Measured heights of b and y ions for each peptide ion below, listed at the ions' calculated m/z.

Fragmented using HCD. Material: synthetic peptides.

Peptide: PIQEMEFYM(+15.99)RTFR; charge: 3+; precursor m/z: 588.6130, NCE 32
175.12	17	y1
211.14	29	b2
322.19	3	y2
339.20	11	b3
423.24	3	y3
468.25	3	b4
518.76	11	y7(2+)
583.28	8	y8(2+)
648.80	19	y9(2+)
713.32	35	y10(2+)
728.33	6	b6
777.35	100	y11(2+)
833.89	40	y12(2+)

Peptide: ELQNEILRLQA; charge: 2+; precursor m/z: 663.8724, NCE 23
218.11	52	y2
243.13	11	b2
331.20	37	y3
371.19	16	b3
485.24	12	b4
487.30	92	y4
498.78	35	b8(2+)
542.81	48	y9(2+)
600.38	73	y5
614.28	17	b5
619.35	100	b10(2+)
713.47	61	y6
727.36	28	b6
840.45	18	b7
842.51	28	y7
956.55	53	y8
996.55	28	b8
1084.61	24	y9
1109.63	41	b9

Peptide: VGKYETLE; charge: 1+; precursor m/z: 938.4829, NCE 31
261.14	8	y2
285.19	49	b3
362.19	11	y3
448.26	100	b4
577.30	94	b5
654.30	6	y5
678.35	55	b6
782.39	22	y6
791.43	80	b7
839.41	15	y7

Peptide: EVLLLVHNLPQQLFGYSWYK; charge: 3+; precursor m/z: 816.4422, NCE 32
147.11	13	y1
229.12	54	b2
310.18	27	y2
342.20	27	b3
455.29	15	b4
496.26	15	y3
568.37	5	b5
583.29	29	y4
692.90	12	b12(2+)
708.85	22	y11(2+)
746.35	15	y5
749.44	4	b13(2+)
803.37	53	y6
890.94	12	y14(2+)
918.54	25	b8
940.48	6	y15(2+)
950.44	100	y7
997.02	5	y16(2+)
1031.62	64	b9
1053.56	6	y17(2+)
1063.52	41	y8
1191.58	20	y9
1256.74	12	b11
1384.79	6	b12
1416.69	28	y11
1529.78	4	y12
1643.82	5	y13

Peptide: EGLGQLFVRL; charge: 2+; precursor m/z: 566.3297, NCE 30
187.07	33	b2
288.20	34	y2
300.16	8	b3
387.27	36	y3
473.30	4	y8(2+)
534.34	89	y4
598.32	6	b6
647.42	87	y5
775.48	30	y6
832.50	100	y7
945.59	5	y8

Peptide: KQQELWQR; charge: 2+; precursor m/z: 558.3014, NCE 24
175.12	20	y1
257.16	18	b2
303.18	17	y2
385.22	9	b3
430.22	1	y6(2+)
489.26	33	y3
494.25	45	y7(2+)
514.26	10	b4
602.34	29	y4
627.35	10	b5
731.38	30	y5
813.43	7	b6
859.44	100	y6
941.48	7	b7
987.50	89	y7

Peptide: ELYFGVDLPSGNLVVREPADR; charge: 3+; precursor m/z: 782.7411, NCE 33
175.12	34	y1
243.13	40	b2
361.18	2	y3
406.20	10	b3
458.24	23	y4
584.83	1	y10(2+)
587.28	4	y5
613.34	4	y11(2+)
656.85	4	y12(2+)
705.38	89	y13(2+)
761.92	100	y14(2+)
819.43	60	y15(2+)
868.97	16	y16(2+)
880.47	1	b16(2+)
897.48	78	y17(2+)
971.01	42	y18(2+)
1052.54	13	y19(2+)

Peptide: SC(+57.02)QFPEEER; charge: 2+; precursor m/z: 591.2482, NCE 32
175.12	7	y1
248.07	32	b2
304.16	10	y2
330.15	7	y5(2+)
376.13	21	b3
433.20	6	y3
523.20	6	b4
562.25	4	y4
659.30	100	y5
806.37	48	y6
934.43	38	y7

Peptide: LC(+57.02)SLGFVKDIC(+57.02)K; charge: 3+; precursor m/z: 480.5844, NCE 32
147.11	30	y1
274.12	34	b2
307.14	54	y2
332.18	7	y5(2+)
361.15	21	b3
381.71	6	y6(2+)
420.23	32	y3
455.25	11	y7(2+)
474.24	2	b4
483.76	66	y8(2+)
510.76	2	b9(2+)
535.25	45	y4
540.30	35	y9(2+)
583.82	97	y10(2+)
647.32	2	b11(2+)
663.35	60	y5
663.83	100	y11(2+)
762.42	41	y6
905.49	2	b8
909.49	16	y7
966.51	82	y8
1020.52	11	b9
1079.59	16	y9
1166.62	4	y10

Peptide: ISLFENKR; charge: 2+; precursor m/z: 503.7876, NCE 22
175.12	6	y1
201.12	31	b2
314.21	6	b3
347.19	9	y5(2+)
403.73	74	y6(2+)
417.26	13	y3
447.25	100	y7(2+)
546.30	21	y4
693.37	57	y5
806.45	45	y6
832.46	2	b7
893.48	30	y7

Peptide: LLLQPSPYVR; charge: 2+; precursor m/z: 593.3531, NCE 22
175.12	2	y1
227.18	38	b2
340.26	18	b3
359.70	4	y6(2+)
423.73	8	y7(2+)
468.32	30	b4
480.27	17	y8(2+)
534.30	3	y4
536.81	3	y9(2+)
621.34	3	y5
718.39	100	y6
846.45	13	y7
959.53	9	y8

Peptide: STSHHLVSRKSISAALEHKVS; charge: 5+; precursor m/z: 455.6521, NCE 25
106.05	61	y1
189.09	75	b2
205.12	14	y2
235.64	43	y4(2+)
275.62	11	b5(2+)
300.16	21	y5(2+)
332.16	14	b6(2+)
333.21	32	y3
356.70	32	y6(2+)
381.70	4	b7(2+)
392.22	21	y7(2+)
413.18	11	b4
423.91	4	y12(3+)
427.74	14	y8(2+)
445.25	29	b12(3+)
470.27	100	y4
474.26	11	b13(3+)
497.94	25	b14(3+)
504.95	32	y14(3+)
521.62	79	b15(3+)
527.80	7	y10(2+)
537.98	68	y15(3+)
550.24	21	b5
559.31	29	b16(3+)
575.67	46	y16(3+)
599.31	54	y5
602.33	4	b17(3+)
621.36	75	y17(3+)
663.32	4	b6
667.04	7	y18(3+)
667.37	14	b12(2+)
690.71	7	b19(3+)
712.40	14	y6
713.41	7	y13(2+)
746.40	11	b14(2+)
781.92	21	b15(2+)
783.44	7	y7

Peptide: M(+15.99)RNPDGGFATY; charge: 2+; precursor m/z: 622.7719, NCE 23
182.08	83	y1
283.13	71	y2
304.14	3	b2
354.17	11	y3
418.19	9	b3
446.19	26	b8(2+)
481.71	65	b9(2+)
532.23	100	b10(2+)
615.28	3	y6
630.27	11	b5
687.29	5	b6
744.31	14	b7
827.36	6	y8
891.38	37	b8
941.40	2	y9
962.41	77	b9
1063.46	15	b10